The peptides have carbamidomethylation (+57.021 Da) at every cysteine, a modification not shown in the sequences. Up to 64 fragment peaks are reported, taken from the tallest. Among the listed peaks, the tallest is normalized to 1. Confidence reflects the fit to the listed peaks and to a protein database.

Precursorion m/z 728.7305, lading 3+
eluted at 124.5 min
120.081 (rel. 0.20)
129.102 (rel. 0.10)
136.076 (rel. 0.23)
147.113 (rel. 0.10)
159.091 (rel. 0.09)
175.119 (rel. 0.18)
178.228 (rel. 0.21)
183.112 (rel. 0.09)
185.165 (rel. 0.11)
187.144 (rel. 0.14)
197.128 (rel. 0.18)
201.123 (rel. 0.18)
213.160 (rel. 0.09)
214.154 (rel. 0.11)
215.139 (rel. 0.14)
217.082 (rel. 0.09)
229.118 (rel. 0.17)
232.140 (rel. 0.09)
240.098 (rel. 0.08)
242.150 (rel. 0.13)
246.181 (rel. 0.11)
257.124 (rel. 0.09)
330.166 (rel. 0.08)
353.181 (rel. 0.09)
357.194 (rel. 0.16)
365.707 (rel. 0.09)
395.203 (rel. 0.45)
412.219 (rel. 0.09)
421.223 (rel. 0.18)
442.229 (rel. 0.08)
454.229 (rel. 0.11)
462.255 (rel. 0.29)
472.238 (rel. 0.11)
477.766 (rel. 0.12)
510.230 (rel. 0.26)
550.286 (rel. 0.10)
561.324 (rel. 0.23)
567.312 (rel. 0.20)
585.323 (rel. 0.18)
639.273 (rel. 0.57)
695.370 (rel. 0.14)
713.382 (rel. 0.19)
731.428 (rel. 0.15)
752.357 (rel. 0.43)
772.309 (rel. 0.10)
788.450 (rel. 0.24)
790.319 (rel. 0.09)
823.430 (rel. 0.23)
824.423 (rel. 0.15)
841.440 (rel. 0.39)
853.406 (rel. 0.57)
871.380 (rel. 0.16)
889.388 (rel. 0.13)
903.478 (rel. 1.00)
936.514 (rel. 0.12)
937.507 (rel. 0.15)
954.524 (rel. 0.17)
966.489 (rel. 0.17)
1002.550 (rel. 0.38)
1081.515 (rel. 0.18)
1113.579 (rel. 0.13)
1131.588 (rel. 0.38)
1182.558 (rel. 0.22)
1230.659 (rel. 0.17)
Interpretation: QIETLQQLVEVDGGIVSEVK [99%]
Chemical formula: C95H162N24O34
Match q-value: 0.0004
Neutral mass: 2183.170 Da
Order not shown by the fragments: Q1-I2, E3-T4, G14-I15, S17-E18
Fragment assignments: y9 = 903.478; b7 = 841.440; y10 = 1002.550; y11 = 1131.588; y4 = 462.255; y8 = 788.450; y5 = 561.324; b7-18 = 823.430; b5-18 = 567.312; b6 = 713.382; internal TL-18 = 197.128; internal VE-28 = 201.123; b5 = 585.323; y12 = 1230.659; internal VE = 229.118; b8 = 954.524; y7 = 731.428; internal TL-28 = 187.144; b6-18 = 695.370; internal TL = 215.139; b2 = 242.150; y11-18 = 1113.579; b8-18 = 936.514; b4-18 = 454.229; a2 = 214.154; internal LV-28 = 185.165; b4 = 472.238; y2 = 246.181; y1 = 147.113; y1-18 = 129.102; internal SE = 217.082; internal LV = 213.160; internal QQ = 257.124; b3-18 = 353.181

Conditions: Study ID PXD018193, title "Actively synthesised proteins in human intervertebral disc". Taxon: Homo sapiens. Conditions of this sample: material: annulus fibrosus; treatment: ex vivo explant culture with heavy arginine and lysine in hypoxia (1% oxygen); time: 7 days; medium: arginine- and lysine-free alpha-MEM with 10% dialysed FBS, Arg6 and Lys4. Digestion was done with trypsin. Fragmentation: HCD; instrument: Orbitrap Fusion Lumos.